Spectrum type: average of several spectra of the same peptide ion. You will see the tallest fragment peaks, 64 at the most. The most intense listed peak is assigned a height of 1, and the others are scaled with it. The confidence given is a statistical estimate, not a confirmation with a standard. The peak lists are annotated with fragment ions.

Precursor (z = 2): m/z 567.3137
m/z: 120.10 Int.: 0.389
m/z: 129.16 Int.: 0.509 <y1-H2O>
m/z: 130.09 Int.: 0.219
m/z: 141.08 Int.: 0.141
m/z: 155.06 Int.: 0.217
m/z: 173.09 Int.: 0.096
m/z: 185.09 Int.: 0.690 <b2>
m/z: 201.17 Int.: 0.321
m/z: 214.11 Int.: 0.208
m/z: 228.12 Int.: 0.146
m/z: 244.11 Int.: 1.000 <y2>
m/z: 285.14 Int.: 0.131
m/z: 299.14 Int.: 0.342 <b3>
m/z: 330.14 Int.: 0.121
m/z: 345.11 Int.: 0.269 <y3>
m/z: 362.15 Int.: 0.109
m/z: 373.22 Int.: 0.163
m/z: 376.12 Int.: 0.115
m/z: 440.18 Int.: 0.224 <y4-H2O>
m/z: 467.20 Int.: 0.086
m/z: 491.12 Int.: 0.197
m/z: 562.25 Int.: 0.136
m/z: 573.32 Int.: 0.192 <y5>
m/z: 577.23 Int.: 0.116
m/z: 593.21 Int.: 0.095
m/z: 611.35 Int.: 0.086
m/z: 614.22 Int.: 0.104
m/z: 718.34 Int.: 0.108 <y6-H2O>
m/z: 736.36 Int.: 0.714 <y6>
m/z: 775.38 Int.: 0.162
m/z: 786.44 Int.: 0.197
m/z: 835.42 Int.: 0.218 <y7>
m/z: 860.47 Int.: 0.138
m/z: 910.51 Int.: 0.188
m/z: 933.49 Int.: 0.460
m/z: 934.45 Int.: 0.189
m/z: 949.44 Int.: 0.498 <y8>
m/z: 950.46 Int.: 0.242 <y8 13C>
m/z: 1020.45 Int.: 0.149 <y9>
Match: LANVYDITPK
Confidence: 0.99
PTMs: none | Formula: C52H84N12O16 | Calculated monoisotopic mass: 1132.6128 Da | Matched intensity: 53% | Bond coverage: 7 of 9

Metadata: The sample analysed here came from Zea mays. Spectra were acquired by HCD fragmentation. The fragment scans are low resolution (about ±0.5 m/z).